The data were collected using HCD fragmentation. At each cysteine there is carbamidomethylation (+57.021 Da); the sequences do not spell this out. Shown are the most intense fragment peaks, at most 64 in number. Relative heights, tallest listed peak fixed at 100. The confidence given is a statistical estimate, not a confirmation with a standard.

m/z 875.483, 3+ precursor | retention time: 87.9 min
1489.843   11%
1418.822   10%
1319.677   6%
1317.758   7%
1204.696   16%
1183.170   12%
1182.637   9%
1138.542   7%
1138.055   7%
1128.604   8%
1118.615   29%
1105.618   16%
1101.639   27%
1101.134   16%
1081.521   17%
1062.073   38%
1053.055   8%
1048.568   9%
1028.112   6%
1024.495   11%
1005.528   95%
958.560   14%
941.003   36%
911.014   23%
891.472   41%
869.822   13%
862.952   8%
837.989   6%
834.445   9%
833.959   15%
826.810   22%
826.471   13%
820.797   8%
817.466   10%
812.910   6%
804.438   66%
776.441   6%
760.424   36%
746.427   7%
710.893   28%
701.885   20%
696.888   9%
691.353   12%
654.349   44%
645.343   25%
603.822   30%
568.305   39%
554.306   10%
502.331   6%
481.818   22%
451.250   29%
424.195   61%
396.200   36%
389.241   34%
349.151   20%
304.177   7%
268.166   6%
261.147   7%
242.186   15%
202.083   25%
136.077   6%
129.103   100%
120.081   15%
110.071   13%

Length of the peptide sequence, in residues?
25 residues in total.

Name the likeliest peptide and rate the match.
GATGHPGIIPPHATLVFDVELLKLE 99%

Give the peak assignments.
110.071 imm H
120.081 imm F
242.186 internal LK
261.147 y2
268.166 internal PGI
389.241 y3
396.200 a5
424.195 b5
451.250 b10^2
502.331 y4
568.305 b12^2
603.822 b13^2
645.343 b14-H2O^2
654.349 b14^2
691.353 b8
701.885 b15-H2O^2
710.893 b15^2
760.424 b16^2
776.441 a9
804.438 b9
833.959 b17^2
869.822 precursor-NH3^3
891.472 b18^2
911.014 y16^2
941.003 b19^2
958.560 y8
1005.528 b20^2
1053.055 b21-H2O^2
1062.073 b21^2
1101.134 y20^2
1101.639 y20^2 isotope
1105.618 y9
1118.615 b22^2
1204.696 y10
1317.758 y11
1418.822 y12
1489.843 y13

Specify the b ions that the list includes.
b5, b8, b9, b10, b12, b13, b14, b15, b16, b17, b18, b19, b20, b21 and b22.